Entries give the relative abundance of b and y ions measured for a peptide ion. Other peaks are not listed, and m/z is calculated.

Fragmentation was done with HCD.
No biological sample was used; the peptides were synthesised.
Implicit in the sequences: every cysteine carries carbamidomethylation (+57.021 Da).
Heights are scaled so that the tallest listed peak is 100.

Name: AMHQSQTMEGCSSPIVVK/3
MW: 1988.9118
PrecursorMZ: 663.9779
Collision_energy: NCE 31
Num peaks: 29
147.113 69 y1
173.128 8 y3++
203.085 2 b2
246.181 28 y2
340.144 19 b3
345.250 24 y3
392.674 22 b7++
445.244 5 y8++
458.334 2 y4
468.202 11 b4
538.276 32 y10++
555.234 9 b5
555.386 53 y5
631.242 3 b11++
642.419 33 y6
654.320 11 y12++
683.293 16 b6
718.350 8 y13++
729.451 66 y7
784.341 21 b7
889.481 25 y8
915.381 18 b8
922.410 6 b17++
946.503 93 y9
1044.424 22 b9
1075.545 100 y10
1101.445 5 b10
1206.586 11 y11
1435.540 5 b13

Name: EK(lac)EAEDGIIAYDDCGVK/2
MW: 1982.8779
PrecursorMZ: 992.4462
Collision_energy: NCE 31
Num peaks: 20
147.113 22 y1
246.181 3 y2
303.203 15 y3
330.166 100 b2
459.209 35 b3
463.233 1 y4
530.246 23 b4
646.306 8 b11++
659.288 4 b5
693.287 2 y6
761.333 1 b13++
774.315 3 b6
827.867 4 y15++
831.337 12 b7
927.925 3 y16++
944.421 5 b8
1057.505 5 b9
1128.542 2 b10
1210.577 18 y11
1325.604 1 y12

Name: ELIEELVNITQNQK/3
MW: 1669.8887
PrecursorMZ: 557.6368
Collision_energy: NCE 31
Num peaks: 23
138.089 4 y2++
147.113 14 y1
243.134 62 b2
275.171 12 y2
309.664 4 y5++
356.218 10 b3
366.206 3 y6++
389.214 19 y3
423.227 1 y7++
472.762 3 y8++
485.261 25 b4
517.273 30 y4
614.303 24 b5
618.321 100 y5
658.346 1 y11++
727.387 14 b6
731.405 28 y6
826.456 9 b7
845.448 61 y7
940.499 1 b8
944.516 8 y8
1057.600 3 y9
1186.643 2 y10

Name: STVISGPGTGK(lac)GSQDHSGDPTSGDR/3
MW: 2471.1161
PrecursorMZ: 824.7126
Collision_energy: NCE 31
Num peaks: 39
175.119 34 y1
189.087 22 b2
268.127 1 y5++
288.155 65 b3
290.146 1 y2
347.167 3 y3
401.239 9 b4
434.199 4 y4
488.271 9 b5
514.723 3 y10++
535.247 1 y5
545.293 1 b6
632.300 100 y6
636.266 2 y12++
665.336 2 b14++
679.782 5 y13++
708.293 5 y14++
747.327 3 y7
800.415 1 b9
804.348 8 y8
808.351 9 y15++
836.862 19 y16++
857.436 1 b10
887.385 19 y17++
891.380 11 y9
915.896 9 y18++
964.422 43 y19++
992.933 48 y20++
1028.439 16 y10
1036.449 85 y21++
1092.991 21 y22++
1142.525 6 y23++
1143.466 8 y11
1271.525 4 y12
1358.557 3 y13
1415.578 9 y14
1615.694 1 y15
1672.716 4 y16
1830.785 1 y18

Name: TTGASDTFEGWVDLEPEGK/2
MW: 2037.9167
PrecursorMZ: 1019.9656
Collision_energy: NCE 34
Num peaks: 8
147.113 31 y1
204.134 25 y2
260.124 14 b3
333.177 7 y3
430.230 100 y4
787.383 18 y7
886.452 10 y8
1129.552 17 y10

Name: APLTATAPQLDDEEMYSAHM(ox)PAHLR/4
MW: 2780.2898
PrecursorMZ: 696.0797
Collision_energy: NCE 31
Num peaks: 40
166.105 1 y4+++
169.097 22 b2
175.119 61 y1
282.181 11 b3
288.203 21 y2
345.843 1 y9+++
383.229 21 b4
400.198 2 y10+++
425.262 7 y3
439.227 33 y7++
443.878 5 y11+++
474.745 8 y8++
518.261 26 y9++
555.314 28 b6
593.352 100 y5
599.793 31 y10++
626.351 91 b7
644.286 1 y16+++
665.313 37 y11++
686.972 1 y17+++
719.323 22 y18+++
723.404 14 b8
729.834 35 y12++
740.387 34 y6
794.356 16 y13++
851.462 46 b9
851.869 35 y14++
909.383 74 y15++
948.483 10 y8
964.546 1 b10
965.925 40 y16++
1021.462 10 b19++
1029.954 3 y17++
1035.515 16 y9
1078.480 11 y18++
1194.600 2 b12
1198.579 4 y10
1200.041 2 y21++
1323.643 1 b13
1329.619 2 y11

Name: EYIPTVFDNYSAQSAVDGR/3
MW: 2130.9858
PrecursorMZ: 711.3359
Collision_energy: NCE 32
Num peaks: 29
174.087 2 y3++
175.119 100 y1
232.140 21 y2
259.140 1 y5++
293.113 39 b2
347.167 16 y3
366.685 2 y7++
446.236 16 y4
517.273 13 y5
527.252 4 y10++
604.298 34 b5
604.305 34 y6
703.366 7 b6
715.321 5 y13++
732.363 14 y7
803.401 15 y8
815.379 2 y15++
850.435 8 b7
863.905 1 y16++
890.433 21 y9
920.447 4 y17++
965.461 3 b8
1053.496 6 y10
1167.539 2 y11
1242.568 30 b10
1282.566 3 y12
1329.600 1 b11
1528.695 2 b13
1528.703 2 y14

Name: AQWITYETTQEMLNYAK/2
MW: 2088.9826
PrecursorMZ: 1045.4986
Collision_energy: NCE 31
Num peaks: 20
147.113 26 y1
200.103 51 b2
218.150 4 y2
381.213 23 y3
386.182 100 b3
495.256 55 y4
499.266 9 b4
549.268 5 y9++
608.340 23 y5
739.381 13 y6
996.482 4 y8
1097.530 34 y9
1198.577 22 y10
1327.620 21 y11
1351.616 2 b11
1482.657 8 b12
1490.683 11 y12
1591.731 27 y13
1595.741 4 b13
1704.815 2 y14

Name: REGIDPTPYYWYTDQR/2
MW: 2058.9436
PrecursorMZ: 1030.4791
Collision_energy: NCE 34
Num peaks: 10
175.119 16 y1
286.151 4 b2
303.178 52 y2
456.257 2 b4
571.283 100 b5
769.384 2 b7
1029.500 3 b9
1291.574 3 y9
1489.675 45 y11
1757.781 9 b14

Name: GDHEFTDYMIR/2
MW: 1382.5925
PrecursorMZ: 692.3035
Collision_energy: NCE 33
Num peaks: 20
173.056 3 b2
175.119 26 y1
288.203 5 y2
310.115 57 b3
419.243 5 y3
439.157 33 b4
582.307 49 y4
586.226 7 b5
606.279 28 y9++
663.793 3 y10++
687.273 1 b6
697.334 15 y5
798.381 39 y6
802.300 5 b7
945.450 100 y7
965.364 4 b8
1074.492 79 y8
1096.404 3 b9
1209.488 1 b10
1211.551 2 y9

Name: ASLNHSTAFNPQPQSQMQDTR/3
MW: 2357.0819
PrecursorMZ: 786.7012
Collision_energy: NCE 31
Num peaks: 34
159.076 2 b2
175.119 48 y1
276.167 54 y2
386.203 1 b4
465.227 1 b9++
519.252 4 y4
522.249 5 b10++
523.262 9 b5
545.751 32 y9++
570.775 6 b11++
609.780 1 y10++
610.294 7 b6
634.805 1 b12++
650.293 11 y5
658.307 11 y11++
683.331 1 b13++
711.342 5 b7
715.328 1 y12++
747.360 3 b14++
782.379 14 b8
865.383 16 y7
918.421 1 y16++
929.448 17 b9
984.455 1 b18++
986.950 1 y17++
993.442 4 y8
1043.490 43 b10
1090.495 100 y9
1092.492 14 b20++
1140.543 1 b11
1218.553 2 y10
1268.602 7 b12
1315.606 2 y11
1493.713 1 b14

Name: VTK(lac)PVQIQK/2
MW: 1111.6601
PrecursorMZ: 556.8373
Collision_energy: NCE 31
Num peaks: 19
147.113 30 y1
201.123 34 b2
275.171 6 y2
299.184 5 b5++
308.195 1 y5++
356.721 6 y6++
363.213 1 b6++
388.255 7 y3
401.239 16 b3
456.779 27 y7++
507.303 10 y8++
516.314 10 y4
597.361 1 b5
615.382 5 y5
712.435 100 y6
725.419 4 b6
912.551 13 y7
966.562 1 b8
1013.599 7 y8